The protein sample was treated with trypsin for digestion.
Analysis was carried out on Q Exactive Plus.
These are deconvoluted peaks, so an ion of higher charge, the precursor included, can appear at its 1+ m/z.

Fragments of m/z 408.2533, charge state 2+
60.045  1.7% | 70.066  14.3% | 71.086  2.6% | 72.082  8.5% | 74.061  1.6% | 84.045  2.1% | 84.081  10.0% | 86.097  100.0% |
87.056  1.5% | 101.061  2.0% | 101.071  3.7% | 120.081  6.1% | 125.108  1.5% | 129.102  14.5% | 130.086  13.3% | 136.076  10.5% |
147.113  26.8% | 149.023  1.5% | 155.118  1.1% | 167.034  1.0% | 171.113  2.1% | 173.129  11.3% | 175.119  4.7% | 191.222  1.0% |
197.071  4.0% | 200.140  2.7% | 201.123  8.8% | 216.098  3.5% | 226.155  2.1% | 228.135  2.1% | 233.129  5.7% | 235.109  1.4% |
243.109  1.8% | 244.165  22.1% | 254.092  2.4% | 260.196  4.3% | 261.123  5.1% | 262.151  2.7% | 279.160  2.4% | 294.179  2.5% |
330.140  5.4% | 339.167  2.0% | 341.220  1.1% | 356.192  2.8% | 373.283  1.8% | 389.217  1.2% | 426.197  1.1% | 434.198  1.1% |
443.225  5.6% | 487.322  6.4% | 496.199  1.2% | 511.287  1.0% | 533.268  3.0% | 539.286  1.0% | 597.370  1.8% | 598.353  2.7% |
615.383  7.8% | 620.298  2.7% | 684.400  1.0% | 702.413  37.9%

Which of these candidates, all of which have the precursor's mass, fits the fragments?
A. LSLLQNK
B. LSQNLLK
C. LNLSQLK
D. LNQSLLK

B, peptide LSQNLLK. How many b and y ions does each candidate match? 5 for A, 9 for B, 5 for C and 7 for D.

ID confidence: very strong, 99%
Assigned peaks: {"y1": 147.113, "y2": 260.196, "y3": 373.283, "y4": 487.322, "y4++": 244.165, "y5": 615.383, "y6": 702.413, "b2": 201.123, "b4": 443.225, "y1-H2O": 129.102, "y1-NH3": 130.086, "y5-NH3": 598.353, "y6-H2O": 684.400, "b4-NH3": 426.197, "b5-NH3": 539.286, "a2": 173.129, "internal NL-CO": 200.140, "internal SQ": 216.098, "internal NL": 228.135, "internal QN": 243.109, "internal SQN": 330.140, "internal NLL": 341.220, "internal QNL": 356.192, "immonium S": 60.045, "immonium Q-NH3": 84.045, "immonium K-NH3": 84.081, "immonium L/I": 86.097, "immonium N": 87.056, "immonium Q": 101.071}